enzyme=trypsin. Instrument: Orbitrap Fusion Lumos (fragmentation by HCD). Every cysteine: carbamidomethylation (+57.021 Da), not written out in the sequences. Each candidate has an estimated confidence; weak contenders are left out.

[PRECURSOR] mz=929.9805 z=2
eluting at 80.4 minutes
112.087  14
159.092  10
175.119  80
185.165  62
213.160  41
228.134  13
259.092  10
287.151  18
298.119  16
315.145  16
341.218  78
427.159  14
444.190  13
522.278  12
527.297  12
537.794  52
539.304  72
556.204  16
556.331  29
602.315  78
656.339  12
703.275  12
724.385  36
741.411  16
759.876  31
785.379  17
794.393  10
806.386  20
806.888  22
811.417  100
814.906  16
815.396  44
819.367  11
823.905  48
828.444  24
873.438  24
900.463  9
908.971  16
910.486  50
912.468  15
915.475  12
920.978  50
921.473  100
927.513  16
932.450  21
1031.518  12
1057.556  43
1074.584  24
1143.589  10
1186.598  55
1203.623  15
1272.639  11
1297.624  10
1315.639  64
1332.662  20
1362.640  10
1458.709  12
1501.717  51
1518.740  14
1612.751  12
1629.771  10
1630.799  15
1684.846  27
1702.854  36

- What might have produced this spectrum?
  - LVQWEEFVSGQPQRR | 99%

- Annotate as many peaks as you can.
  175.119 y1
556.331 y4
741.411 y6
828.444 y7
927.513 y8
1074.584 y9
537.794 y9^2
1203.623 y10
602.315 y10^2
1332.662 y11
1518.740 y12
759.876 y12^2
823.905 y13^2
873.438 y14^2
213.160 b2
341.218 b3
527.297 b4
656.339 b5
785.379 b6
932.450 b7
1031.518 b8
1684.846 b14
539.304 y4-17
724.385 y6-17
811.417 y7-17
910.486 y8-17
1057.556 y9-17
1186.598 y10-17
1315.639 y11-17
1501.717 y12-17
1629.771 y13-17
814.906 y13-18^2
815.396 y13-17^2
185.165 a2
920.978 precursor-18^2
921.473 precursor-17^2
228.134 int VQ
259.092 int EE
287.151 int QW-28
315.145 int QW
444.190 int QWE
112.087 imm(R-17)
159.092 imm(W)

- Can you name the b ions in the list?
  b2, b3, b4, b5, b6, b7, b8 and b14.